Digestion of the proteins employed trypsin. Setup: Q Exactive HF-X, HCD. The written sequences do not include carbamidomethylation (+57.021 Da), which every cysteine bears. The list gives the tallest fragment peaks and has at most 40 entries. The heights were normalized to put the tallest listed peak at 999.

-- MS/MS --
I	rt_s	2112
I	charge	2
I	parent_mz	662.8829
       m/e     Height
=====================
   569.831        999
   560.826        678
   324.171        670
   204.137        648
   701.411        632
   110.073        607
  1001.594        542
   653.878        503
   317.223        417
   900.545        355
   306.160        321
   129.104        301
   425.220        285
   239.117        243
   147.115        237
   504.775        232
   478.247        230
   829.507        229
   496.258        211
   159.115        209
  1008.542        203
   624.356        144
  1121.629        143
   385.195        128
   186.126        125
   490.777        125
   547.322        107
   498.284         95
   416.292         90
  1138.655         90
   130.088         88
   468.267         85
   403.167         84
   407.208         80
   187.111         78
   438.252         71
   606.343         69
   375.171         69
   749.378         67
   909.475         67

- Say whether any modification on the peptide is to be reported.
  Nope.

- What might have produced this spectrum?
    SVHTAKPGMVIGK	0.99

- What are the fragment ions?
  110.073 imm. H, 129.104 y1-H2O, 130.088 y1-NH3, 147.115 y1, 159.115 a2, 186.126 y2-H2O, 187.111 b2, 204.137 y2, 239.117 internal HT, 306.160 b3-H2O, 317.223 y3, 324.171 b3, 385.195 internal PGMV, 407.208 b4-H2O, 416.292 y4, 425.220 b4, 438.252 internal HTAK, 478.247 b5-H2O, 496.258 b5, 498.284 internal PGMVI, 504.775 b10 2+, 560.826 y11-H2O 2+, 569.831 y11 2+, 606.343 b6-H2O, 624.356 b6, 653.878 p-H2O 2+, 701.411 y7, 829.507 y8, 900.545 y9, 909.475 b9, 1001.594 y10, 1008.542 b10, 1121.629 b11, 1138.655 y11

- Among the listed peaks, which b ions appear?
  b2, b3, b4, b5, b6, b9, b10 and b11.

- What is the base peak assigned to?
  m/z: 569.831 | Ion: y11 2+ | Description: the last 11 residues (HTAKPGMVIGK), charge 2+